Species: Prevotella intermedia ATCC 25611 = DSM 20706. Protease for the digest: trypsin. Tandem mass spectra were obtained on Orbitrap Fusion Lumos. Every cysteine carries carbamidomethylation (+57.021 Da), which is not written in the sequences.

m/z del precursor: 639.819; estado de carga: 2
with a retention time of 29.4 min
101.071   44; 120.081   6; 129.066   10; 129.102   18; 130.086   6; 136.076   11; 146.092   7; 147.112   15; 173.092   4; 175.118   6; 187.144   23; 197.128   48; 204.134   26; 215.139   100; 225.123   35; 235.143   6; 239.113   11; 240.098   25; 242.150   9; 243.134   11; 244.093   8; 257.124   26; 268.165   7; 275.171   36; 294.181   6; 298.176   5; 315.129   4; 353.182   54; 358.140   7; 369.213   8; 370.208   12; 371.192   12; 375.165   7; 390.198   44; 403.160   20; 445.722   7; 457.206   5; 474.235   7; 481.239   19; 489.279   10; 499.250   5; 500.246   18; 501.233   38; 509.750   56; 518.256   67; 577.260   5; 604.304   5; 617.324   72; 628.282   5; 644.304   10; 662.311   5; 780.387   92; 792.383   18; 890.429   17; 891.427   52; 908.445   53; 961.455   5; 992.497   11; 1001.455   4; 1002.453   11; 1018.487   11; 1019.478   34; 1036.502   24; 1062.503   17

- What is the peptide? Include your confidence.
  EIQQYVQDAGK - confident

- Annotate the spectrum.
  m/z 101.071: immonium Q
m/z 129.066: int(AG)
m/z 129.102: y1-H2O
m/z 130.086: y1-NH3
m/z 136.076: immonium Y
m/z 147.112: y1
m/z 204.134: y2
m/z 215.139: a2
m/z 225.123: b2-H2O
m/z 242.150: int(IQ)
m/z 243.134: b2
m/z 244.093: int(QD)
m/z 257.124: int(QQ)
m/z 275.171: y3
m/z 315.129: int(QDA)
m/z 353.182: b3-H2O
m/z 370.208: int(IQQ)
m/z 371.192: b3
m/z 390.198: y4
m/z 445.722: y8-H2O 2+
m/z 481.239: b4-H2O
m/z 499.250: b4
m/z 500.246: y5-H2O
m/z 501.233: y5-NH3
m/z 509.750: y9-H2O 2+
m/z 518.256: y5
m/z 617.324: y6
m/z 644.304: b5-H2O
m/z 662.311: b5
m/z 780.387: y7
m/z 890.429: y8-H2O
m/z 891.427: y8-NH3
m/z 908.445: y8
m/z 1018.487: y9-H2O
m/z 1019.478: y9-NH3
m/z 1036.502: y9
Likely interfering peptide: ATLTVSTDNVTR (2+), giving b2 173.092, y1 175.118, y4 489.279, y5 604.304, y7 792.383, y9 992.497